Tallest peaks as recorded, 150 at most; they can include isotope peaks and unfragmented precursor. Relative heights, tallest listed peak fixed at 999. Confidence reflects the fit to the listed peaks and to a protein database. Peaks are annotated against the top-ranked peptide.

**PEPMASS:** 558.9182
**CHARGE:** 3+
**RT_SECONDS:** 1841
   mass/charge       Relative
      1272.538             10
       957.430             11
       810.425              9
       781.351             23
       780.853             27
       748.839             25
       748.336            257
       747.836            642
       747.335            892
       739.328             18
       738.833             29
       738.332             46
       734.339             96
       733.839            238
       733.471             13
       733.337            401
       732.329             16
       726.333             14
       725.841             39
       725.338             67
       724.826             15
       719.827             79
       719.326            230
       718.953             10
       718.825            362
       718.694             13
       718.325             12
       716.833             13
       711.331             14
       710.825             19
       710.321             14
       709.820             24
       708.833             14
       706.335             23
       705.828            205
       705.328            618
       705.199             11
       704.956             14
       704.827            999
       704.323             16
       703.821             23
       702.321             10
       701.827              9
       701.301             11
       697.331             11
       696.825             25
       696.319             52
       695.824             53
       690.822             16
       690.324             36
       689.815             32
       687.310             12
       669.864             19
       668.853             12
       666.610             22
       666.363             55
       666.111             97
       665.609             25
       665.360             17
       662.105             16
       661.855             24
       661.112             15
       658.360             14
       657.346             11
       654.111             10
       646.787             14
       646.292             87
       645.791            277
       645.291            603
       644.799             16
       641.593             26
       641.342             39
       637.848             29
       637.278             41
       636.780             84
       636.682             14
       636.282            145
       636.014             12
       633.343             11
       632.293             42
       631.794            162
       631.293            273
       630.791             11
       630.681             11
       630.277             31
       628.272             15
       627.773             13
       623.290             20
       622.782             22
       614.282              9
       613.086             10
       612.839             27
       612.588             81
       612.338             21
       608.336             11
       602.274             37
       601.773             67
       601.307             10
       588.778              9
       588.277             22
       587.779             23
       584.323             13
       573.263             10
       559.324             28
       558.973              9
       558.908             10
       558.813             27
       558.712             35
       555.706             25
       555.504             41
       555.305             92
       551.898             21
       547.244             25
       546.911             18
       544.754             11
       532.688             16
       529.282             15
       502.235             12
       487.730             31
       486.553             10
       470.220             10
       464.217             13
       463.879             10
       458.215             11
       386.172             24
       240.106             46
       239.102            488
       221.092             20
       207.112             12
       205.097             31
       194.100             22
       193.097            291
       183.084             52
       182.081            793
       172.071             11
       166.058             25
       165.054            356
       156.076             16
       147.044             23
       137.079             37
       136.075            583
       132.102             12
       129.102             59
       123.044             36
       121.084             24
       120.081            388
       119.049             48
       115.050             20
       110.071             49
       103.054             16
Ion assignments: 115.05: b2; 120.08: immonium F; 121.08: immonium F M+1; 136.08: immonium Y; 137.08: immonium Y M+1; 172.07: b3; 182.08: y1; 183.08: y1 M+1; 205.10: FG internal; 221.09: y2-H2O; 239.10: y2; 240.11: y2 M+1; 386.17: y3; 487.73: b10²⁺; 502.24: b6; 544.75: b12²⁺; 573.26: b13²⁺; 601.31: b7; 601.77: b14²⁺; 602.27: b14²⁺ M+1; 636.28: b15-H2O²⁺; 636.78: b15-H2O²⁺ M+1; 637.28: b15-H2O²⁺ M+2; 645.29: b15²⁺; 645.79: b15²⁺ M+1; 646.29: b15²⁺ M+2; 709.82: b16-H2O²⁺; 710.32: b16-H2O²⁺ M+1; 710.83: b16-H2O²⁺ M+2; 711.33: b16-H2O²⁺ M+3; 718.83: b16²⁺; 719.33: b16²⁺ M+1; 719.83: b16²⁺ M+2; 738.33: b17-H2O²⁺; 738.83: b17-H2O²⁺ M+1; 747.34: b17²⁺; 747.84: b17²⁺ M+1; 748.34: b17²⁺ M+2; 748.84: b17²⁺ M+3; 780.85: y16²⁺; 781.35: y16²⁺ M+1; 957.43: b10-NH3; 1272.54: b15-NH3
ID: GGGSSRVC[Carbamidomethyl]GRGGGGSFGY
Estimated confidence: secure
Modified residues: carbamidomethylation on C8 | Molecular formula: C67H103N25O24S | Calculated mass: 1673.7329 Da | Precursor error: -0.0 ppm | Share of listed intensity explained: 53%

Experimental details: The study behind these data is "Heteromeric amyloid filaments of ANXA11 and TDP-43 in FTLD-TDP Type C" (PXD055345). Sample from Homo sapiens. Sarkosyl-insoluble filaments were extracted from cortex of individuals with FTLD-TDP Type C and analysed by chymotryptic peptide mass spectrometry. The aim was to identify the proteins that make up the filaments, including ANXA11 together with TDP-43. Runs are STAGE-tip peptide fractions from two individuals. Conditions of this sample: material: prefrontal cortex, sarkosyl-insoluble filament extract; clinical group: FTLD-TDP type C; extract: sarkosyl-insoluble, chymotrypsin digest; fraction: 4. The protease used was chymotrypsin. Recorded with HCD fragmentation (instrument: Q Exactive Plus).